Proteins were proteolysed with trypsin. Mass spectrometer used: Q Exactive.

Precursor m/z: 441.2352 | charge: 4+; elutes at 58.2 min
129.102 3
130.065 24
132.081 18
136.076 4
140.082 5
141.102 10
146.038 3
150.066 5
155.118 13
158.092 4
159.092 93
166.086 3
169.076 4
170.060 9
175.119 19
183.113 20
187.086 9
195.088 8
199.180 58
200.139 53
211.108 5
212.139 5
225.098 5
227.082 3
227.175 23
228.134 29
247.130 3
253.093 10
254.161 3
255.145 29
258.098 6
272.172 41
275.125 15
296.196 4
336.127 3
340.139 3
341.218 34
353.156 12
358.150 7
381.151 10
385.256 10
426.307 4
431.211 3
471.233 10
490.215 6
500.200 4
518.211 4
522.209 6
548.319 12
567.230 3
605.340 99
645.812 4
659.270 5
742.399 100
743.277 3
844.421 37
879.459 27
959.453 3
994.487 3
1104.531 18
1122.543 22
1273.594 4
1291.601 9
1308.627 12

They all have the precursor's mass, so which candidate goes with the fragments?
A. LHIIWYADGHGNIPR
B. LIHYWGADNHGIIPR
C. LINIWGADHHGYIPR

Result: C, LINIWGADHHGYIPR. The b and y ions that match come to 3 for A, 4 for B and 12 for C.

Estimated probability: 99%
Peak assignments: 136.076 -> imm(Y), 158.092 -> y1-NH3, 159.092 -> imm(W), 175.119 -> y1, 195.088 -> int. HG, 199.180 -> a2, 200.139 -> int. IN-CO, 225.098 -> int. DH-CO, 227.175 -> b2, 228.134 -> int. IN, 247.130 -> int. HH-CO, 253.093 -> int. DH, 254.161 -> y2-H2O, 255.145 -> y2-NH3, 272.172 -> y2, 275.125 -> int. HH, 341.218 -> b3, 358.150 -> int. HGY, 381.151 -> int. GADH, 385.256 -> y3, 471.233 -> int. NIWG, 548.319 -> y4, 605.340 -> y5, 645.812 -> y11-H2O^2, 742.399 -> y6, 879.459 -> y7, 994.487 -> y8, 1104.531 -> y10-H2O, 1122.543 -> y10, 1291.601 -> y11-NH3, 1308.627 -> y11